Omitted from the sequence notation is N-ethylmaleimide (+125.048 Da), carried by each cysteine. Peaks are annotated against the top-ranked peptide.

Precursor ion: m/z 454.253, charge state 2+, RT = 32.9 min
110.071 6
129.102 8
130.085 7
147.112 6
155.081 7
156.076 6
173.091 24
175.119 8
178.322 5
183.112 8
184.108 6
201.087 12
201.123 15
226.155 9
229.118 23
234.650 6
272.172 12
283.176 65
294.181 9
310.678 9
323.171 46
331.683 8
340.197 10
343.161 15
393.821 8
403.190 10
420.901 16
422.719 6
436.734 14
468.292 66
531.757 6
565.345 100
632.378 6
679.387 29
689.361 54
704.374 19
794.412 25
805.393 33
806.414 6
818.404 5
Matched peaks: 175.119 y(1)+ | 201.123 a(2)+ | 229.118 b(2)+ | 234.650 y(4)++ | 272.172 y(2)+ | 283.176 y(5)++ | 294.181 internal-PPV | 331.683 y(6)-NH3++ | 340.197 y(6)++ | 343.161 b(3)+ | 468.292 y(4)+ | 565.345 y(5)+ | 679.387 y(6)+ | 794.412 y(7)+
Best candidate: LDNPPVPR (confidence 0.99)
Molecular formula: C40H66N12O12
Monoisotopic mass: 906.4923 Da
Intensity explained: 53%
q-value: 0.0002
Stretches of unproven order: P5-V6

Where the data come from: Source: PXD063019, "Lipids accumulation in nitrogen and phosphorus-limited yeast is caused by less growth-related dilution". Organisms in this study: Yarrowia lipolytica and Rhodotorula toruloides. Proteins were proteolysed with trypsin. Fragmentation method: HCD.